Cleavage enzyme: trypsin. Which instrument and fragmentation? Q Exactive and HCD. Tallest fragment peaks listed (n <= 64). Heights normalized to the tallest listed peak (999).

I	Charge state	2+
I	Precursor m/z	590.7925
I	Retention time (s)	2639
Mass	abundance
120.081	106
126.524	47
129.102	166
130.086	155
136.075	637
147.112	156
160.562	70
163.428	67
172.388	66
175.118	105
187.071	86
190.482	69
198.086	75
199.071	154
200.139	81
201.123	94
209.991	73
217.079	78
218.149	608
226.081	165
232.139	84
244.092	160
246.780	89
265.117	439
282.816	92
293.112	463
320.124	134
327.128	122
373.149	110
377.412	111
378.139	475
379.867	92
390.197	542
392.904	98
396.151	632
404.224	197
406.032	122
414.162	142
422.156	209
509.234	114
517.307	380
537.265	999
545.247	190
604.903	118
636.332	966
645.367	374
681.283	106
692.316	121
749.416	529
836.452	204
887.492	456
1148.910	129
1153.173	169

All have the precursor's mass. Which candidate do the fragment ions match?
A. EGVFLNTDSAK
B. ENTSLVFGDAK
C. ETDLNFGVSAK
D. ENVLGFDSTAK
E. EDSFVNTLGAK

Result: B, ENTSLVFGDAK.

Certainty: very likely, 90%
Ions assigned:
  120.081 imm F
  129.102 y1-18
  130.086 y1-17
  147.112 y1
  187.071 int. DA
  200.139 y2-18
  201.123 y2-17
  218.149 y2
  226.081 b2-18
  244.092 b2
  320.124 int. FGD
  327.128 b3-18
  390.197 y4
  414.162 b4-18
  537.265 y5
  636.332 y6
  749.416 y7
  836.452 y8
Probably mixed in: YEELQITAGR [z=2] - y1 175.118, y2 232.139, b2 293.112, y4 404.224, b3 422.156, y5 517.307, y6 645.367, y8 887.492